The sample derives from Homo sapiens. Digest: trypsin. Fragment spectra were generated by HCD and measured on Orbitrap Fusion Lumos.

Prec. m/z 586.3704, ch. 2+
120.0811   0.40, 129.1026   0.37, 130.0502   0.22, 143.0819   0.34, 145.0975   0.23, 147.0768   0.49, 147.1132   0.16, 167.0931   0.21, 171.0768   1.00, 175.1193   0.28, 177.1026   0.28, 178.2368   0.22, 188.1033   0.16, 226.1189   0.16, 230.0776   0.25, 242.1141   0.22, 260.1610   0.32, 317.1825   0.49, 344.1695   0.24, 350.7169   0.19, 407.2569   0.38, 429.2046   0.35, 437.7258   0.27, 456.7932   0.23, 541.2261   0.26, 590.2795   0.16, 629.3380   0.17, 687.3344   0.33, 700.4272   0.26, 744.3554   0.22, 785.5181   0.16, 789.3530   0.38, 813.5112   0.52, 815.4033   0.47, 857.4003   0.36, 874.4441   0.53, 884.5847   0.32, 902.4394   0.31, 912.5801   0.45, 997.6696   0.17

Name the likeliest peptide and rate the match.
LHRPPVIVLQ
Est. probability: 0.99

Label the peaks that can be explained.
147.0768 y1, 260.1610 y2, 407.2569 b3, 700.4272 b6, 350.7169 b6++, 813.5112 b7, 912.5801 b8, 456.7932 b8++, 130.0502 y1-NH3, 785.5181 a7, 884.5847 a8

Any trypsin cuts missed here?
No missed cleavages.

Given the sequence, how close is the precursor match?
The theoretical m/z is 586.3691, which gives an error of +2.2 ppm.